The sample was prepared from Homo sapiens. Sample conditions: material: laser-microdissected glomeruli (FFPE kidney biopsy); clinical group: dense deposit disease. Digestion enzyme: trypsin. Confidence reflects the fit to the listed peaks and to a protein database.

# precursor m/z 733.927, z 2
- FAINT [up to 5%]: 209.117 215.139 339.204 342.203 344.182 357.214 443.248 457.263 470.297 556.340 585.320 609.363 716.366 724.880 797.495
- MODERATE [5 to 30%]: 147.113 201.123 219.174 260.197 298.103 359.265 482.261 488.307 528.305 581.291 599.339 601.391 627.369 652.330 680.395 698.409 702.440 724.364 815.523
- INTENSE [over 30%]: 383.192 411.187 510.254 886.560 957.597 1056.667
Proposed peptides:
1. (-17.03)-QADIVAALTLEVLK | 99%
Modifications: cyclisation to pyroglutamate on the N-terminus; Theoretical neutral mass: 1465.8392 Da; Bond coverage: 11 of 13; From protein: Histidine ammonia-lyase (HAL, P42357); Species: Homo sapiens; Residues whose order the peaks leave open: Q1-D3
Fragment assignments: 147.11 (y1); 260.20 (y2); 359.27 (y3); 488.31 (y4); 601.39 (y5); 702.44 (y6); 815.52 (y7); 886.56 (y8); 957.60 (y9); 1056.67 (y10); 298.10 (b3); 411.19 (b4); 510.25 (b5); 581.29 (b6); 652.33 (b7); 470.30 (y4-H2O); 383.19 (a4); 482.26 (a5); 215.14 (LT internal); 342.20 (LEV internal); 344.18 (TLE internal); 357.21 (AALT internal); 443.25 (TLEV internal); 457.26 (LTLE internal)